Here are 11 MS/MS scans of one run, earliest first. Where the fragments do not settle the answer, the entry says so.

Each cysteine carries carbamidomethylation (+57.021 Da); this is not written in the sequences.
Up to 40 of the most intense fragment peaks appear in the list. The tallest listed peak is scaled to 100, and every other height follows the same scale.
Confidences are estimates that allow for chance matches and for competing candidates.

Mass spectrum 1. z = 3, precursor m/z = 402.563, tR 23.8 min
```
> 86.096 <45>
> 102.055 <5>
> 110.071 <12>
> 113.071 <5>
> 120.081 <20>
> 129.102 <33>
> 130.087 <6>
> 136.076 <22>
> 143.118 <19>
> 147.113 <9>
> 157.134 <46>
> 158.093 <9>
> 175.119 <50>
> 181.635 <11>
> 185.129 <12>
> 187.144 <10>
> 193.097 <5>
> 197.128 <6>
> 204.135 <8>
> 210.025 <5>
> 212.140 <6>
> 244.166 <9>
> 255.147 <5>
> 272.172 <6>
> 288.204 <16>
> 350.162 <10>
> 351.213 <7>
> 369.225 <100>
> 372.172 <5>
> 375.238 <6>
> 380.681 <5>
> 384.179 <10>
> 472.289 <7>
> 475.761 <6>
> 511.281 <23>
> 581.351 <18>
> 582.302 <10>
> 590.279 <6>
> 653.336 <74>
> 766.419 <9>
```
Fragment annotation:
86.096,immonium L/I
157.134,a2
158.093,y1-NH3
175.119,y1
185.129,b2
255.147,y2-NH3
272.172,y2
351.213,y3-H2O
369.225,y3
475.761,y8²⁺
511.281,y9²⁺
Rank 1: ALAVNPRDPPR
How sure: fairly confident
Could also be: none close
Share of listed intensity explained: 46%
Source protein: Talin-1 (Tln1, P26039)
Neutral mass: 1204.667 Da
Residues the ladder does not order: A1-L2, V4-D8

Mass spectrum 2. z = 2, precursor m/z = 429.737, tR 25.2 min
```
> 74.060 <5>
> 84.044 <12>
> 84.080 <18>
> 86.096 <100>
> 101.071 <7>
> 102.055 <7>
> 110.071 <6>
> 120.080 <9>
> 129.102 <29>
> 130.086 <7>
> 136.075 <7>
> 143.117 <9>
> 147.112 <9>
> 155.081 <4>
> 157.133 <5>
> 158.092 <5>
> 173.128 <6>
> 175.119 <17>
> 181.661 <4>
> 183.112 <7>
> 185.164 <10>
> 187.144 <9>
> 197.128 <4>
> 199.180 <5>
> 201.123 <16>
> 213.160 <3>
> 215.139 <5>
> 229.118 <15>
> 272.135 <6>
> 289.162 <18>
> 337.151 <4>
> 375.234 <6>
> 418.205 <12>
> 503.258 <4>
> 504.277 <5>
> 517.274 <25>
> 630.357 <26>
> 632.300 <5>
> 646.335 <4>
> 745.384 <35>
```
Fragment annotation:
84.044,immonium E-H2O
86.096,immonium L/I
102.055,immonium E
158.092,y1-NH3
175.119,y1
185.164,int IV-CO
201.123,a2
213.160,int IV
229.118,b2
272.135,y2-NH3
289.162,y2
418.205,y3
517.274,y4
630.357,y5
745.384,y6
Rank 1: IDIVENR
How sure: fairly confident
Could also be: none close
Share of listed intensity explained: 63%
Source protein: Argininosuccinate synthase (Ass1, P16460)
Neutral mass: 857.459 Da
Residues the ladder does not order: none

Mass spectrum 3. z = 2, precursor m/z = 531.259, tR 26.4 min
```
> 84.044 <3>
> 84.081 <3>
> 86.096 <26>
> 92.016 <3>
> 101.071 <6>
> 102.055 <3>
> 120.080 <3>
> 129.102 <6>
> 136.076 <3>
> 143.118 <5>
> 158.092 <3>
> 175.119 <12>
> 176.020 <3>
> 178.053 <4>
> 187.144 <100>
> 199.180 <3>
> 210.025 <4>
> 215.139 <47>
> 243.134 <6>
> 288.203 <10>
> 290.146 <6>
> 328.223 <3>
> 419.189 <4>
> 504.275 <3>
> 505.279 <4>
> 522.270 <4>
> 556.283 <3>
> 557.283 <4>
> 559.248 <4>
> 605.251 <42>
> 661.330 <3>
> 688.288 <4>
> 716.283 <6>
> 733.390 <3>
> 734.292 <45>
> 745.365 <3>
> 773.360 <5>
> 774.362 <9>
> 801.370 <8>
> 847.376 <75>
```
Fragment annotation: nothing assigned
Rank 1: no confident match
Neutral mass: 1060.503 Da

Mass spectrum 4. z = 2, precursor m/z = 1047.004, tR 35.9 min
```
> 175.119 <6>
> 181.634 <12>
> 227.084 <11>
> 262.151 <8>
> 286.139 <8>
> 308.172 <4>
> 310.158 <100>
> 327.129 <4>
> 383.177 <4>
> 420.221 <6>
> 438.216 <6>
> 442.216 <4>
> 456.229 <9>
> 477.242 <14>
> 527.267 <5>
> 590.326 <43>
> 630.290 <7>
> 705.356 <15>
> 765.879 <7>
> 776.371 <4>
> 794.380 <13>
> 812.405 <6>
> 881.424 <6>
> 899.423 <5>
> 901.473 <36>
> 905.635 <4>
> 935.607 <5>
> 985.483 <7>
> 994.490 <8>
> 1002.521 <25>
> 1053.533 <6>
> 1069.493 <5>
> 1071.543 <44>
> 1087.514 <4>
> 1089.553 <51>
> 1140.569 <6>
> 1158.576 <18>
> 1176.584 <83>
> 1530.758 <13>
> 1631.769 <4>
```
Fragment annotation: nothing assigned
Rank 1: unassigned
Neutral mass: 2091.993 Da

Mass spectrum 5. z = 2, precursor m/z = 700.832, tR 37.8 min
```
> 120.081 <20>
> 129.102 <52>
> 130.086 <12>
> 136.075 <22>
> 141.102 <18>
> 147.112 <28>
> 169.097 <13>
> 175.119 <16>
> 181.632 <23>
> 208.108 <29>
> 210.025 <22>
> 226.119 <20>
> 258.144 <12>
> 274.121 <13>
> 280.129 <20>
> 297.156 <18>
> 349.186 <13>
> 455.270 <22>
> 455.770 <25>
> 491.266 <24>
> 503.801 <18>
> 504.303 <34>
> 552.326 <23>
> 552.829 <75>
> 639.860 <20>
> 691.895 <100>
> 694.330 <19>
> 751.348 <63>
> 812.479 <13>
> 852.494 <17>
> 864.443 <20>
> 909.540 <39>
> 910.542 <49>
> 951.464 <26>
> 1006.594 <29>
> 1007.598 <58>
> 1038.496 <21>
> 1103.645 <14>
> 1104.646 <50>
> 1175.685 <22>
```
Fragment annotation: nothing assigned
Rank 1: not identified
Neutral mass: 1399.649 Da

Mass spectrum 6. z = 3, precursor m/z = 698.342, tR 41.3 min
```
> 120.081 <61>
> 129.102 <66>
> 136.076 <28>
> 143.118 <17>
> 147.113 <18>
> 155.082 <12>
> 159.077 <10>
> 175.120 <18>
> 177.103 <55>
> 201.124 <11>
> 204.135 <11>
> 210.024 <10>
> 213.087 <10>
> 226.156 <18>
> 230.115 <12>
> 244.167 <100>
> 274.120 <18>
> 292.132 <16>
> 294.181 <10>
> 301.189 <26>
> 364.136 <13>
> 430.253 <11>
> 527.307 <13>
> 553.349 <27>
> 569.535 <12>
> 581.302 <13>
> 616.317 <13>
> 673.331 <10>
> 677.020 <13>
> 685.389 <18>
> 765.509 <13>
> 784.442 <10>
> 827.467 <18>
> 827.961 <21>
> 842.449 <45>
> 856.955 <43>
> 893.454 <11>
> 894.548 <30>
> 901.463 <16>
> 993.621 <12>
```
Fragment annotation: nothing assigned
Rank 1: not identified
Neutral mass: 2092.004 Da

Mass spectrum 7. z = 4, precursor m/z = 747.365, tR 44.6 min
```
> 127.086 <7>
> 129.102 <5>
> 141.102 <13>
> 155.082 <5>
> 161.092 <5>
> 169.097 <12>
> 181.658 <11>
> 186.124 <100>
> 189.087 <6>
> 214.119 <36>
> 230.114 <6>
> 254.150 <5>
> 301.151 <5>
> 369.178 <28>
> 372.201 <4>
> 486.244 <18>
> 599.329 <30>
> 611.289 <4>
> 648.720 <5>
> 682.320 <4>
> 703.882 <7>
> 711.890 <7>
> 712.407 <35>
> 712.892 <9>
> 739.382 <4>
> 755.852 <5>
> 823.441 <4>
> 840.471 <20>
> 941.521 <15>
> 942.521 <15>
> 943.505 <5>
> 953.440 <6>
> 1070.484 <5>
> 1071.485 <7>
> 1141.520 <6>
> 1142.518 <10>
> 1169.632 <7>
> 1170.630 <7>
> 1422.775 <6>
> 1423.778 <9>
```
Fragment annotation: nothing assigned
Rank 1: no peptide assigned
Neutral mass: 2985.431 Da

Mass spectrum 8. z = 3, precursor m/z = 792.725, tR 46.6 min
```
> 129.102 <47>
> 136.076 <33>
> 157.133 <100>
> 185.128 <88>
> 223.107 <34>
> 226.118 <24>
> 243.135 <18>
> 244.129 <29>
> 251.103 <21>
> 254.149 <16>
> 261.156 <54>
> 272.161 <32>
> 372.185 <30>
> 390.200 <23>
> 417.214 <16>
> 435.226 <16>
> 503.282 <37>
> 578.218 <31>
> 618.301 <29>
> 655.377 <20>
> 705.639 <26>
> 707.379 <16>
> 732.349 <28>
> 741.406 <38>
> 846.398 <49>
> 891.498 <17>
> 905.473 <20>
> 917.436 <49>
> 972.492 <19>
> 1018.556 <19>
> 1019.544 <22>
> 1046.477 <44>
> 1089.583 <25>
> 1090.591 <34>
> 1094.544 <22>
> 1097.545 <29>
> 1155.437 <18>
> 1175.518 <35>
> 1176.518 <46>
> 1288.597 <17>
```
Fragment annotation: nothing assigned
Rank 1: none found
Neutral mass: 2375.153 Da
Part of the spectrum fits: LASYLDKVQALEEANNDLENK (3+), giving b2 185.128, y2 261.156, b3 272.161, y3 390.200, b4 435.226, y4 503.282, y6 732.349, y7 846.398, y8 917.436, b9 1018.556, y9 1046.477, y10 1175.518, y11 1288.597

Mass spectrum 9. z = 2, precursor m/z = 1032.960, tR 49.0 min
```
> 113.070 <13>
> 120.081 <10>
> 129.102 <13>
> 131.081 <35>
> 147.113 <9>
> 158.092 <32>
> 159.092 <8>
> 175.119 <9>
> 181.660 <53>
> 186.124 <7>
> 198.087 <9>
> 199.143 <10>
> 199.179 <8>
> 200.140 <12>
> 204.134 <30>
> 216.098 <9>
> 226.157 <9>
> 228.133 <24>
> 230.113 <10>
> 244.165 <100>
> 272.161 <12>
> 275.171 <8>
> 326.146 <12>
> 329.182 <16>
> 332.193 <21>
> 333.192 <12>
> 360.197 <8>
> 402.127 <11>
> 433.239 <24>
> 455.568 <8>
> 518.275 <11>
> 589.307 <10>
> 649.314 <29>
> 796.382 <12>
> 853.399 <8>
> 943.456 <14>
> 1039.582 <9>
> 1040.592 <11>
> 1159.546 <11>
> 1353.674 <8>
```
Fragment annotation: nothing assigned
Rank 1: none found
Neutral mass: 2063.905 Da

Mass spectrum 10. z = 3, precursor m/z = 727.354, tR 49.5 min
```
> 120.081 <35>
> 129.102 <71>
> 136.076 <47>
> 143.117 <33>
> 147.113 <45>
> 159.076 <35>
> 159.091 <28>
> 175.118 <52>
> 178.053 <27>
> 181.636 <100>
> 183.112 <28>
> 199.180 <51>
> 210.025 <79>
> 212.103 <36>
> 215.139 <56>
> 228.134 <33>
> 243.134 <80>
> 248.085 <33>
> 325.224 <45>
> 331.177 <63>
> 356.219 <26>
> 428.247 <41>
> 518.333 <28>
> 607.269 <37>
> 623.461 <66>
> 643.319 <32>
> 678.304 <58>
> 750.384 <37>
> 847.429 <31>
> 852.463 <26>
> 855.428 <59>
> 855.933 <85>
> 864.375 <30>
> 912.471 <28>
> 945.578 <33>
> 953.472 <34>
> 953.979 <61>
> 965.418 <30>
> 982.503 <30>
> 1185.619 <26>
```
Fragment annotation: nothing assigned
Rank 1: unknown
Neutral mass: 2179.040 Da

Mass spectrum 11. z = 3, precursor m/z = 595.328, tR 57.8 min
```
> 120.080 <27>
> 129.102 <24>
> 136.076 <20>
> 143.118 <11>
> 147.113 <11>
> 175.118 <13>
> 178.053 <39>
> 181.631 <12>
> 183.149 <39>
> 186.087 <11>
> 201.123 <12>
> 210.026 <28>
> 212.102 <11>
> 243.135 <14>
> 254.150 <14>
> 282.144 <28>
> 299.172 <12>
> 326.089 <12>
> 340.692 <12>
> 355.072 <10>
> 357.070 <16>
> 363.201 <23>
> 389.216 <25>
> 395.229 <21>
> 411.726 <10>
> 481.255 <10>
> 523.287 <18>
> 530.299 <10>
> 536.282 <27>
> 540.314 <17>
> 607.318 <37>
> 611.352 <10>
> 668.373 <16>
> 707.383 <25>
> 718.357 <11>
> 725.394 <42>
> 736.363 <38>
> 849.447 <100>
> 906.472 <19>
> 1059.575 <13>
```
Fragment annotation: nothing assigned
Rank 1: no reliable match
Neutral mass: 1782.962 Da

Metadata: Organism: Mus musculus. Sample details: material: keratinocytes; genotype: Cre-inducible TurboID-MAP3K1 transgenic. Proteolysis was carried out with trypsin. Run on Orbitrap Eclipse, fragmented with HCD.